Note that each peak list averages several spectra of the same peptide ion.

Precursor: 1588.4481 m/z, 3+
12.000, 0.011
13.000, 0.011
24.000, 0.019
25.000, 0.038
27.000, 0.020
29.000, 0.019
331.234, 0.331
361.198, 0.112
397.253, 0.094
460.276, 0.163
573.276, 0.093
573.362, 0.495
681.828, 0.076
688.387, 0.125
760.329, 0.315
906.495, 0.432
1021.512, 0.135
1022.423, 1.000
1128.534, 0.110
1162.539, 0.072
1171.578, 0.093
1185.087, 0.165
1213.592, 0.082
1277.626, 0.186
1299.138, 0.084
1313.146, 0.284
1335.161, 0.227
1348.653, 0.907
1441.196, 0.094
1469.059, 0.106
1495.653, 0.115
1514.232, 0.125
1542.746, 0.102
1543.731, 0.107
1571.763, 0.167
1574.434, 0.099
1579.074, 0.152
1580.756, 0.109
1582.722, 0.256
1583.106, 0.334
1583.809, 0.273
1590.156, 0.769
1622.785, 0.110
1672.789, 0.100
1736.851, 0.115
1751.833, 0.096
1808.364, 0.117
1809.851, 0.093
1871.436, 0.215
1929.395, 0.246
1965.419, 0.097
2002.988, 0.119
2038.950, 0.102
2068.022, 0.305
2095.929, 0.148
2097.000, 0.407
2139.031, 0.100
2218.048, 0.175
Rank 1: MVEERDFDAIRPVFFSTSQLGQAAPSFGGTTGTLQDAFDLEALK
Reliability: 90%
Mods: none
Elemental formula: C212H324N54O69S
Calculated mass: 4762.3225 Da
Matched intensity: 54%
Backbone bonds with an ion: 17 of 43
Species: Escherichia coli
Fragment ions: 331.234 (y3); 460.276 (y4); 573.362 (y5); 681.828 (b11++); 688.387 (y6); 760.329 (b6); 906.495 (y8); 1021.512 (y9); 1022.423 (b8); 1128.534 (b19++); 1185.087 (b20++); 1213.592 (b21++); 1277.626 (b22++); 1313.146 (b23++); 1348.653 (b24++); 1514.232 (b27++); 1542.746 (b28++); 1736.851 (y17); 1871.436 (y36++); 1929.395 (b36++); 2068.022 (y20); 2139.031 (y21)

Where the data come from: Taxonomy: Escherichia coli. Fragmentation type: HCD.